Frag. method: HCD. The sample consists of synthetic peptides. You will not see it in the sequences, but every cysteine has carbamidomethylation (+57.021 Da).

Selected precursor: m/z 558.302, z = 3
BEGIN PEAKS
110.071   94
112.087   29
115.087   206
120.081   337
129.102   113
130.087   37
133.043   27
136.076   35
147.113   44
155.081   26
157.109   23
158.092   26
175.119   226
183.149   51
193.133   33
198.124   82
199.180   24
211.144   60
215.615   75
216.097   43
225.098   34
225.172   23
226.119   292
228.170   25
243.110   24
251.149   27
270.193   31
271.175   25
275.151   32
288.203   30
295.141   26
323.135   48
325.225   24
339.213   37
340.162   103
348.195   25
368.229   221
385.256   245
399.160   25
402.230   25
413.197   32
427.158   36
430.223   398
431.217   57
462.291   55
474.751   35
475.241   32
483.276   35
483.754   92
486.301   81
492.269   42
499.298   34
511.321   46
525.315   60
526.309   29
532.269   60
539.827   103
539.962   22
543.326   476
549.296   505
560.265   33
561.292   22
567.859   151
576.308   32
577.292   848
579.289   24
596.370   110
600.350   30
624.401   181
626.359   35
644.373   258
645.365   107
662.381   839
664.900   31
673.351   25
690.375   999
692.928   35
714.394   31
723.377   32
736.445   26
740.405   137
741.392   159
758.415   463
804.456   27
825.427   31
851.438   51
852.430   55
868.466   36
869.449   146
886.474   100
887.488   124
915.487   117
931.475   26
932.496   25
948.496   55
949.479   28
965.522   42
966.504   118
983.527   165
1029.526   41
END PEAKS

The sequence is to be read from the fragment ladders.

Taking the precursor at m/z 558.302 with its charge of 3+, we get a neutral mass of 1671.884 Da.

Reading the y ions from the C-terminus, with water plus a proton (19.018) as the start:
y1 175.119: +156.101 = R
y2 288.203: +113.084 = L/I
y3 385.256: +97.053 = P
y4 486.301: +101.045 = T
y5 543.326: +57.025 = G
y6 644.373: +101.047 = T
y7 758.415: +114.042 = N
y8 886.474: +128.059 = Q
y9 983.527: +97.053 = P
Step from the final y ion to the whole peptide (MH+): 689.36 = an unread stretch

b ladder, starting at 1.007 for a proton, read from the N-terminus:
b2 270.193: +269.186 = a mass that would fit L/I + R
b3 430.223: +160.030 = C(+57.02)
b4 577.292: +147.069 = F
b5 690.375: +113.083 = L/I
b7 915.487: +225.112 = a mass that would fit P + Q
b8 1029.526: +114.039 = N

So far the sequence reads <gap 269.186>CFLPQNTGTPLR, with masses in place of the unread parts. Leu and Ile weigh the same, so both are written L.

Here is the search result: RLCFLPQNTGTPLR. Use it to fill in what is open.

RL accounts for the 269.186 gap (calc. 269.185).
The peptide's calculated mass is 1671.888 Da.

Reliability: 99%
What each peak is:
175.119: y(1) +R
288.203: y(2) +L
385.256: y(3) +P
193.133: y(3)²⁺
486.301: y(4) +T
543.326: y(5) +G
644.373: y(6) +T
758.415: y(7) +N
886.474: y(8) +Q
983.527: y(9) +P
492.269: y(9)²⁺
270.193: b(2) +RL
430.223: b(3) +C
215.615: b(3)²⁺
577.292: b(4) +F
690.375: b(5) +L
915.487: b(7) +PQ
1029.526: b(8) +N
157.109: y(1)-H2O
158.092: y(1)-NH3
271.175: y(2)-NH3
368.229: y(3)-NH3
525.315: y(5)-H2O
626.359: y(6)-H2O
740.405: y(7)-H2O
741.392: y(7)-NH3
868.466: y(8)-H2O
869.449: y(8)-NH3
965.522: y(9)-H2O
966.504: y(9)-NH3
483.754: y(9)-NH3²⁺
413.197: b(3)-NH3
560.265: b(4)-NH3
673.351: b(5)-NH3
402.230: a(3)
549.296: a(4)
662.381: a(5)
887.488: a(7)
183.149: internal LP-CO
198.124: internal PQ-CO
211.144: internal LP
216.097: internal NT
226.119: internal PQ
243.110: internal QN
340.162: internal PQN
112.087: R-NH3 immonium
120.081: F immonium
133.043: C(cam) immonium